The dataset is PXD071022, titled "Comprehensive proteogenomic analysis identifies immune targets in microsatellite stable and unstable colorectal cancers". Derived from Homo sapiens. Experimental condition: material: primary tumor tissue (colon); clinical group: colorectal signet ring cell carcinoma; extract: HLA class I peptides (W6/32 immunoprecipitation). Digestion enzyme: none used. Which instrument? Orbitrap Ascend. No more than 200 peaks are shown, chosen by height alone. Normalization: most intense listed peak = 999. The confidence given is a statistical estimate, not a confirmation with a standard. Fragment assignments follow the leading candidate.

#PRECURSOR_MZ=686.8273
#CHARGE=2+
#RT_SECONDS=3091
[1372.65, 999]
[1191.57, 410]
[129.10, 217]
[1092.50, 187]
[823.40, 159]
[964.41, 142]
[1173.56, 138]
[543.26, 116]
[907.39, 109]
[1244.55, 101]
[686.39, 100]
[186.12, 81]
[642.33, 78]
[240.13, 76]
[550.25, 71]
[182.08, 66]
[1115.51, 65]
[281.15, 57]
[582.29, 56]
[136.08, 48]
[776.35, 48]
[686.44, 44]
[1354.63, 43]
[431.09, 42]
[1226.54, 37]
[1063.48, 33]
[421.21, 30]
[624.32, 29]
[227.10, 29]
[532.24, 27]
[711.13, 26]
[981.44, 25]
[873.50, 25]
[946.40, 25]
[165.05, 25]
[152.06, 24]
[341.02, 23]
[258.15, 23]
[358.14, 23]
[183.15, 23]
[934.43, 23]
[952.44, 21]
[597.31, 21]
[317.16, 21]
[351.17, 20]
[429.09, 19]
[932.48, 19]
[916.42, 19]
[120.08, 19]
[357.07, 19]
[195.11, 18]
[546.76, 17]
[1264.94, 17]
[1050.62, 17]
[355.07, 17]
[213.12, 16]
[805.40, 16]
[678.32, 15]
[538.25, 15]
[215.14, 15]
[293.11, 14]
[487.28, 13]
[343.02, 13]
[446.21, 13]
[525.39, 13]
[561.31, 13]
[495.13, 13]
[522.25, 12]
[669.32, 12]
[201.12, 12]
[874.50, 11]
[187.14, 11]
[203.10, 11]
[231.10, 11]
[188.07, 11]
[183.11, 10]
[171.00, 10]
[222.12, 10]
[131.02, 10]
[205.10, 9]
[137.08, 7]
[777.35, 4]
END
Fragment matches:
- y1 +Y, 182.08
- y2 +V, 281.15
- y5 +MGK, 597.31
- y7 +PE, 823.40
- y8 +E, 952.44
- y9 +Y, 1115.51
- y10 +E, 1244.55
- b2 +KE, 258.15
- b3 +Y, 421.21
- b4 +E, 550.25
- b6 +PE, 776.35
- b7 +M, 907.39
- b8 +G, 964.41
- b9 +K, 1092.50
- b9^2, 546.76
- b10 +V, 1191.57
- y7-18, 805.40
- y8-18, 934.43
- y10-18, 1226.54
- b2-18, 240.13
- b4-18, 532.24
- b8-18, 946.40
- b9-17^2, 538.25
- b10-18, 1173.56
- a4, 522.25
- parent-17^2, 678.32
- parent, 1372.65
- int(GK), 186.12
- int(EP), 227.10
- int(EY), 293.11
- int(MGK), 317.16
- int(PEM), 358.14
- int(EMGK), 446.21
- int(PEMGK), 543.26
- int(PEMGKV), 642.33
- imm(Y), 136.08
- imm(Y) 13C, 137.08
- b6 13C, 777.35
Possible identities: {"KEYEPEMGKVY": "99%"}
Modifications: none; Calculated monoisotopic mass: 1371.6381 Da; Mass error: +1.5 ppm; Bonds covered: 9 of 10; Order not fixed by the main ion series: P5-E6